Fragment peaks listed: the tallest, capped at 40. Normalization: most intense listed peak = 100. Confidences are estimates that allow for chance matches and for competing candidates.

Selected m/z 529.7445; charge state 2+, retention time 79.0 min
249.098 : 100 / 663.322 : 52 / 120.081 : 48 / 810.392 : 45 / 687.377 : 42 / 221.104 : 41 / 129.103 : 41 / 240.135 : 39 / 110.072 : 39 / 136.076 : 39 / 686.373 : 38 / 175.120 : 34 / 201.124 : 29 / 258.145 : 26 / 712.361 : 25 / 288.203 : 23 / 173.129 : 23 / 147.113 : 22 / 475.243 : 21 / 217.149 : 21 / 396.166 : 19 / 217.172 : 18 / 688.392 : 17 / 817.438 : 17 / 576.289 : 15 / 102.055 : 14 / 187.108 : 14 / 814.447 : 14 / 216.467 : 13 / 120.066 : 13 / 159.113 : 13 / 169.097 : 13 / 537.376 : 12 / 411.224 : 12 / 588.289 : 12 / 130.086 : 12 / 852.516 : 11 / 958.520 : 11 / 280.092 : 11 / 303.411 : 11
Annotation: 175.120 -> y1+, 475.243 -> y4+, 576.289 -> y5+, 663.322 -> y6+, 810.392 -> y7+, 249.098 -> b2+, 396.166 -> b3+, 221.104 -> a2+, 110.072 -> immonium H, 120.081 -> immonium F
Best hit: (pyro)-QHFSTGGWR
Chance of being right: 99%
Alternatives: none found
Elemental formula: C48H63N15O13 | Monoisotopic mass: 1057.4730 Da | Bonds covered: 5 of 8 | Species: Homo sapiens | Precursor neutral mass: 1057.474 Da

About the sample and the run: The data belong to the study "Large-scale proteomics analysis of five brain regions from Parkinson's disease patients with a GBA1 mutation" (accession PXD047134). Species sampled: Homo sapiens. Recorded for this sample: material: brain tissue; clinical group: idiopathic Parkinson's disease. Proteins were proteolysed with trypsin. The instrument in this experiment was Q Exactive HF; ions were fragmented by HCD.